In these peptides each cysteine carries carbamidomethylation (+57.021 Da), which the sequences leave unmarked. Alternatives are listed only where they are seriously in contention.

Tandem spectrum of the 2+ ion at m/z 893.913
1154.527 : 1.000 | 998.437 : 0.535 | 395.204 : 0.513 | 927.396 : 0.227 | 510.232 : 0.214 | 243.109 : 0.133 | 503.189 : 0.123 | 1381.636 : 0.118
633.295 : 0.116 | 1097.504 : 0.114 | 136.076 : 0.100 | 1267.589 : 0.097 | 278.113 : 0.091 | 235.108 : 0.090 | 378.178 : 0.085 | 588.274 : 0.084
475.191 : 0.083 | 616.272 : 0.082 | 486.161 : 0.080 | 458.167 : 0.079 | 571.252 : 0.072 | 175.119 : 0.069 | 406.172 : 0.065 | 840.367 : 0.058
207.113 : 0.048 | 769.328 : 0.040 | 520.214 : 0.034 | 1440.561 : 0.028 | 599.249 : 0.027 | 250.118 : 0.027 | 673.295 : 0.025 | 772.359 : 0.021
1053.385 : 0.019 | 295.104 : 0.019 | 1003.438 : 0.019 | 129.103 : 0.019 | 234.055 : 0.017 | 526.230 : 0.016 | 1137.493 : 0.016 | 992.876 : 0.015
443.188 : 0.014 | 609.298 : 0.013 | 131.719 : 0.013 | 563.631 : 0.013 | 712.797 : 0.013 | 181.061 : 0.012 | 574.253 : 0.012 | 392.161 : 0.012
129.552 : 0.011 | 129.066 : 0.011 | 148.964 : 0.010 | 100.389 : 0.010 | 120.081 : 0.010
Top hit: AGNYNIGVASACVN(+0.98)GYR (confidence 99%)
Modifications: deamidation on N14
Monoisotopic mass: 1785.8104 Da
Cleavages seen: 14 of 16
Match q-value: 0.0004
Protein match: Protein phosphatase 2C, putative (Tb06.28P18.780, Q585N1)
Protein positions: 17-33
Neutral mass: 1785.811 Da
Interpreted peaks: 1154.527: y11 | 998.437: y9 | 395.204: y3 | 927.396: y8 | 510.232: y4 | 243.109: b3 | 503.189: b5-17 | 633.295: b6 | 1097.504: y10 | 136.076: imm Y | 278.113: int NY | 378.178: y3-17 | 616.272: b6-17 | 175.119: y1 | 406.172: b4 | 840.367: y7 | 769.328: y6 | 520.214: b5 | 250.118: int NY-28 | 673.295: b7-17 | 772.359: b8-17 | 1137.493: y11-17 | 609.298: y5 | 129.066: b2

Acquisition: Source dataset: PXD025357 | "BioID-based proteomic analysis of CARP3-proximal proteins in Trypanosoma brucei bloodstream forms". The sample was prepared from Trypanosoma brucei. Sample conditions: material: cells; time: bloodstream form. The proteins were cleaved with trypsin. Acquired on Q Exactive. Fragment peaks have been charge-reduced to 1+ wherever their charge could be determined.